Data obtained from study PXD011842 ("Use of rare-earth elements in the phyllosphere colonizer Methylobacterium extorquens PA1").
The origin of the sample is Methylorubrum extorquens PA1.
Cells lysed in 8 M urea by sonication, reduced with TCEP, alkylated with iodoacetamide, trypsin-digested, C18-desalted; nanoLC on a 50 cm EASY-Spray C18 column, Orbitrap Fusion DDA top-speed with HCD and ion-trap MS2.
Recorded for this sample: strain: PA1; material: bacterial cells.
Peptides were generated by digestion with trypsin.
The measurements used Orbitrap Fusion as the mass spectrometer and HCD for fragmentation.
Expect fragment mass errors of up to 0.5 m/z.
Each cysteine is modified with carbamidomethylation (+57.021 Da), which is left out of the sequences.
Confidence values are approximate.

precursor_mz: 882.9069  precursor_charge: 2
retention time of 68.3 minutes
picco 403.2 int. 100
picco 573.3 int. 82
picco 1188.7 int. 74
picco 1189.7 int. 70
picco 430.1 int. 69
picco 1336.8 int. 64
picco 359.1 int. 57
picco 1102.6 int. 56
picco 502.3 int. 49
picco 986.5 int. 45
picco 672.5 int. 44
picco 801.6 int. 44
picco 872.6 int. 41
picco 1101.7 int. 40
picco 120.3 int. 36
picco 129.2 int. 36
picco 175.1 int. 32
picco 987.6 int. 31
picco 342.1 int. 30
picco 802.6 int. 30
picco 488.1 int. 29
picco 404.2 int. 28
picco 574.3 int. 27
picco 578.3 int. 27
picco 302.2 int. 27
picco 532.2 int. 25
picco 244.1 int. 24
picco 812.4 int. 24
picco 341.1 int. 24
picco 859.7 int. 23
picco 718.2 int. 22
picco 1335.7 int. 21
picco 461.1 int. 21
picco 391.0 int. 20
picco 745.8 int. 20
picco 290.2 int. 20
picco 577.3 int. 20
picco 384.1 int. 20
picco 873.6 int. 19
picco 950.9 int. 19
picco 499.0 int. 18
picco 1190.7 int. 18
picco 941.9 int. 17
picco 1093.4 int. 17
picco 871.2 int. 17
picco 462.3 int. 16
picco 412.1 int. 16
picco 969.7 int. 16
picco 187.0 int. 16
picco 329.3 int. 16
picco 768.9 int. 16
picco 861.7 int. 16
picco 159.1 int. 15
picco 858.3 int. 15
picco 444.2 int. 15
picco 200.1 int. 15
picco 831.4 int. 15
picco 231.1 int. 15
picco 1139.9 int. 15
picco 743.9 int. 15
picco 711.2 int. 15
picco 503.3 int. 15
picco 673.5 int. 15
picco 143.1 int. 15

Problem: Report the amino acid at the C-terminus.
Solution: R, that is, arginine.

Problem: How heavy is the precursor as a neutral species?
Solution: Using (m/z − 1.00728) × 2, the mass is 1763.799 Da.

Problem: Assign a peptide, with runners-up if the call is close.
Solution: {"GADDAFSDNAEVAVLDR": "99%"}

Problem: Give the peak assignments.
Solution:
mz,ion
403.2,y3+
573.3,y5+
1188.7,y11+
1189.7,y11+ M+1
430.1,b5+
359.1,b4+
502.3,y4+
986.5,y9+
672.5,y6+
801.6,y7+
872.6,y8+
1101.7,y10+
120.3,F immonium
129.2,b2+
175.1,y1+
987.6,y9+ M+1
404.2,y3+ M+1
574.3,y5+ M+1
244.1,b3+
341.1,b4-H2O+
1335.7,y12+
290.2,y2+
577.3,b6+
873.6,y8+ M+1
1093.4,b11+
412.1,b5-H2O+
503.3,y4+ M+1
673.5,y6+ M+1

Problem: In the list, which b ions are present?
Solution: b2, b3, b4, b5, b6 and b11.